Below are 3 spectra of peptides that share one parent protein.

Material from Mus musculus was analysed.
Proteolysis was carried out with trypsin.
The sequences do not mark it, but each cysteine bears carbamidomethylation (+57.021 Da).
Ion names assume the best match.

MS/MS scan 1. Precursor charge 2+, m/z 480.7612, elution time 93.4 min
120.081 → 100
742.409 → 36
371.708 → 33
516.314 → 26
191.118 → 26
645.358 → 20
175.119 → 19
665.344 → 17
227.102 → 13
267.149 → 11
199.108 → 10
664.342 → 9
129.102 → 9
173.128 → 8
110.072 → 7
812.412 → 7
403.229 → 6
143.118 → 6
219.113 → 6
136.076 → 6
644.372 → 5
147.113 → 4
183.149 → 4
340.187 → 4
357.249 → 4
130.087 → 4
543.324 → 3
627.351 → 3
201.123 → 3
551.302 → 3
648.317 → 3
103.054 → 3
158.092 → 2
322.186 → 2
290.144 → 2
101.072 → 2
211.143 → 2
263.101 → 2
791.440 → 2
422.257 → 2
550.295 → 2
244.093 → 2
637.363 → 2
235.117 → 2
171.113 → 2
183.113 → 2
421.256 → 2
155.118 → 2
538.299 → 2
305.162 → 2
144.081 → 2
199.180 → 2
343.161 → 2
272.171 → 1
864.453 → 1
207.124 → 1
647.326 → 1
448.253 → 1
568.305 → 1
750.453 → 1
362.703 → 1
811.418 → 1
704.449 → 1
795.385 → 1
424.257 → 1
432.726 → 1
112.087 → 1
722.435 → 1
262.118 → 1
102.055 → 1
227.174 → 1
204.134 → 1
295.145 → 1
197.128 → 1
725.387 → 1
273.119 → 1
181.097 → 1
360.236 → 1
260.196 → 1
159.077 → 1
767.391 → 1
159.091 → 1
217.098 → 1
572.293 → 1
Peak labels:
mz,ion
175.119,y1
290.144,y2
403.229,y3
516.314,y4
645.358,y5
742.409,y6
371.708,y6 2+
219.113,b2
158.092,y1-NH3
273.119,y2-NH3
627.351,y5-H2O
725.387,y6-NH3
362.703,y6-H2O 2+
191.118,a2
199.108,int PE-CO
199.180,int LL-CO
227.102,int PE
227.174,int LL
340.187,int PEL
102.055,Imm-E
112.087,Imm-R-NH3
120.081,Imm-F
First choice: AFPELLDR 99%

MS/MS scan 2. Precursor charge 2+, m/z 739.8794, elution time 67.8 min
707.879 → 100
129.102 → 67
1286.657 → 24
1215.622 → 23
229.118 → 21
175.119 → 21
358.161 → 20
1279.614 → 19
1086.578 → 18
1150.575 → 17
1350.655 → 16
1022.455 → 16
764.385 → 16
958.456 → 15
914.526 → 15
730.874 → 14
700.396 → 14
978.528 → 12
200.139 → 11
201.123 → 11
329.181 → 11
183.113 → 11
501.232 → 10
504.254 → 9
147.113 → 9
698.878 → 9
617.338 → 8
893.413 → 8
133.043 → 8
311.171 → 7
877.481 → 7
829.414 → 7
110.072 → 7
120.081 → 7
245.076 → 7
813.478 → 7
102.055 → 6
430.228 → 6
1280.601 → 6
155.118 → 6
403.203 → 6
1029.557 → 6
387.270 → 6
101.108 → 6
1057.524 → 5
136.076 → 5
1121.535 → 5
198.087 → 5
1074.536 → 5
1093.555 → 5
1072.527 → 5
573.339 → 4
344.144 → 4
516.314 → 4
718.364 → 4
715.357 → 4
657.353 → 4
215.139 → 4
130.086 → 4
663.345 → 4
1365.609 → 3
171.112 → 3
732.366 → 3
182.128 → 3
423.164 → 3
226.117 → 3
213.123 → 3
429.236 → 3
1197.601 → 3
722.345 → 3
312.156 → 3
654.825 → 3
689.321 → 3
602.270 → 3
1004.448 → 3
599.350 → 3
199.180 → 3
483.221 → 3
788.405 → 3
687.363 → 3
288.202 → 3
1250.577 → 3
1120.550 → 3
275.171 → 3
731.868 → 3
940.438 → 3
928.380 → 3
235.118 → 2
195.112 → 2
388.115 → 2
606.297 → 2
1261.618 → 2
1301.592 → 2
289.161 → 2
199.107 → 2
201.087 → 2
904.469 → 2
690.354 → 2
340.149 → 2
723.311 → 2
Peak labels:
mz,ion
175.119,y1
288.202,y2
387.270,y3
516.314,y4
663.345,y5
764.385,y6
877.481,y7
978.528,y8
1093.555,y9
1150.575,y10
1279.614,y11
1350.655,y12
200.139,b2
329.181,b3
501.232,b5
602.270,b6
715.357,b7
599.350,y5-CH4SO
700.396,y6-CH4SO
813.478,y7-CH4SO
914.526,y8-CH4SO
1029.557,y9-CH4SO
1086.578,y10-CH4SO
1215.622,y11-CH4SO
1261.618,y11-H2O
1286.657,y12-CH4SO
182.128,b2-H2O
183.113,b2-NH3
311.171,b3-H2O
312.156,b3-NH3
483.221,b5-H2O
101.108,a1
687.363,a7
707.879,parent-CH4SO 2+
730.874,parent-H2O 2+
102.055,Imm-E
First choice: KAEGDTLTM(ox)EVLR 99%
Likely also present: IDEVEEM(ox)LTNNR [z=2] - b2 229.118, y2 289.161, b3 358.161, y3 403.203, y4 504.254, y5 617.338, y7 893.413, y8 1022.455

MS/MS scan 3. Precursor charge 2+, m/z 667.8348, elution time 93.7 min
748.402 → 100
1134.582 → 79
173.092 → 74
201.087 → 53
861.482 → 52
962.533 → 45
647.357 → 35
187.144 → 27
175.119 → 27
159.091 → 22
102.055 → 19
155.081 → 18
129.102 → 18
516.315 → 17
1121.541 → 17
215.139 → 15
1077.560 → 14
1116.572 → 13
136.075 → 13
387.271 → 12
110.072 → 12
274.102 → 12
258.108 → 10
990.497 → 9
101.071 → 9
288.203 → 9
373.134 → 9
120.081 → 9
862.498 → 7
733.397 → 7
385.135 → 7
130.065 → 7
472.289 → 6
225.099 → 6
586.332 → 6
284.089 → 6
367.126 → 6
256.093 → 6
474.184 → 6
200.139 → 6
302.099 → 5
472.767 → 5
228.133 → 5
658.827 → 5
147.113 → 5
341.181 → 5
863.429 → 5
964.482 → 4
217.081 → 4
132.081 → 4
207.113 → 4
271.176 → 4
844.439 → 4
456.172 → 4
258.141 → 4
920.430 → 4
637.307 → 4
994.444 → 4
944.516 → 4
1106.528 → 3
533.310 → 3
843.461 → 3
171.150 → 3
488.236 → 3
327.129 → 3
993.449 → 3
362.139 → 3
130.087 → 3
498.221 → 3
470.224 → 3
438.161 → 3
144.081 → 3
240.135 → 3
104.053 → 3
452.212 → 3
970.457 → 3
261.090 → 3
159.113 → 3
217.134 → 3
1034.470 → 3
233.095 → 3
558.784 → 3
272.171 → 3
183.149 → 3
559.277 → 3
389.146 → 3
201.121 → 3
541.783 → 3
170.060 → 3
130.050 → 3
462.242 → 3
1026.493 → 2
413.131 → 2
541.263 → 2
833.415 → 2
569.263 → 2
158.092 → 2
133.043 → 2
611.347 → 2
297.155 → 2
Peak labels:
mz,ion
175.119,y1
288.203,y2
387.271,y3
516.315,y4
647.357,y5
748.402,y6
861.482,y7
962.533,y8
1077.560,y9
1134.582,y10
201.087,b2
258.108,b3
373.134,b4
474.184,b5
158.092,y1-NH3
271.176,y2-NH3
944.516,y8-H2O
472.767,y8-H2O 2+
1116.572,y10-H2O
558.784,y10-H2O 2+
559.277,y10-NH3 2+
456.172,b5-H2O
173.092,a2
658.827,parent-H2O 2+
217.081,int DT
233.095,int TM
256.093,int GDT-H2O
261.090,int ME
274.102,int GDT
284.089,int EGD-H2O
302.099,int EGD
362.139,int TME
102.055,Imm-E
104.053,Imm-M
First choice: AEGDTLTMEVLR 99%
Likely also present: TIMEQFNPSLR [z=2] - b2 215.139, y4 472.289, y5 586.332, y6 733.397, y8 990.497, y9 1121.541

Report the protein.
Solute carrier family 22 member 12 (Slc22a12, Q8CFZ5).

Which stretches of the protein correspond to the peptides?
AFPELLDR (2-9), KAEGDTLTMEVLR (309-321), AEGDTLTMEVLR (310-321).

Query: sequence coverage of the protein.
21 of 553 residues, which is 4%.